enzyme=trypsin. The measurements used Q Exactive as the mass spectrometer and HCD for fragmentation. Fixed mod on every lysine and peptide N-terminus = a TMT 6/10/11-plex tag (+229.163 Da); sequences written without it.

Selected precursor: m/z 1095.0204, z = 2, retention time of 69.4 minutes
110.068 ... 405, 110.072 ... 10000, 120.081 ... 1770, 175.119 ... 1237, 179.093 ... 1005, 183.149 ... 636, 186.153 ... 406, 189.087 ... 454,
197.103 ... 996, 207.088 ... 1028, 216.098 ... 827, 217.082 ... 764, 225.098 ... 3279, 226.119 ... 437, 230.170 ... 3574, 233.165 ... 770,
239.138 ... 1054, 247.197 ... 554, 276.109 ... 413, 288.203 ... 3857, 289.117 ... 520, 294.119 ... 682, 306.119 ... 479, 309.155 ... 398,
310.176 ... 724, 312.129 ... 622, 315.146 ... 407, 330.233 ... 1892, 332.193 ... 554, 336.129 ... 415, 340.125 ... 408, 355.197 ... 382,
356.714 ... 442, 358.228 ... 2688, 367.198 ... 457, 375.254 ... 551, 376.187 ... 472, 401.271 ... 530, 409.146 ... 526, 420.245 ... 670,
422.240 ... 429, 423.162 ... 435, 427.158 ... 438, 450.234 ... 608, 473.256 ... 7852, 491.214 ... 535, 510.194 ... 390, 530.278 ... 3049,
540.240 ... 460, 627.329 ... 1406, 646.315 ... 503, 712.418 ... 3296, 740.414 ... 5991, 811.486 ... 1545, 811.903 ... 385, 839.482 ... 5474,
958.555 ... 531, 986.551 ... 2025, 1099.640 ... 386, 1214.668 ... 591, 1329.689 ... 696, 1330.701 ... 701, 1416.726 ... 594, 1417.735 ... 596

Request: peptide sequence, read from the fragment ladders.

The neutral mass is 2188.026 Da for the 2+ precursor at m/z 1095.0204.

b-ion series, N-terminus onward, starting at 1.007 (a proton):
b1 358.228: +357.221 = Q with the terminal +229.16
b2 473.256: +115.028 = D
b3 530.278: +57.022 = G
b4 627.329: +97.051 = P
b5 740.414: +113.085 = L/I
b6 839.482: +99.068 = V
b7 986.551: +147.069 = F
b8 1099.640: +113.089 = L/I
b9 1214.668: +115.028 = D
b10 1329.689: +115.021 = D
b11 1416.726: +87.037 = S
Last b -> MH+ - H2O (whole peptide): 754.30 = residues left unassigned

Partial sequence: QDGPLVFLDDS(754.30 Da). L is written for L/I.

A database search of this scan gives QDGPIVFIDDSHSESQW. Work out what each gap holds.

754.30 Da is HSESQW, whose residues add up to 754.303.
Peptide mass: 2188.028 Da (calculated).

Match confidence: near certain
What each peak is: Imm-H = 110.07, Imm-F = 120.08, internal SE-CO = 189.09, internal SH-CO = 197.10, internal SH-H2O = 207.09, internal SQ = 216.10, internal SE = 217.08, internal SH = 225.10, whole tag = 230.17, internal SHS-H2O = 294.12, internal SHS = 312.13, y2-H2O = 315.15, a1 = 330.23, internal DSH = 340.13, b1 = 358.23, internal FID = 376.19, internal DSHS = 427.16, b2 = 473.26, internal FIDD = 491.21, b3 = 530.28, b4 = 627.33, a5 = 712.42, b5 = 740.41, a6 = 811.49, b13-H2O++ = 811.90, b6 = 839.48, a7 = 958.56, b7 = 986.55, b8 = 1099.64, b9 = 1214.67, b10 = 1329.69, b10 iso1 = 1330.70, b11 = 1416.73, b11 iso1 = 1417.74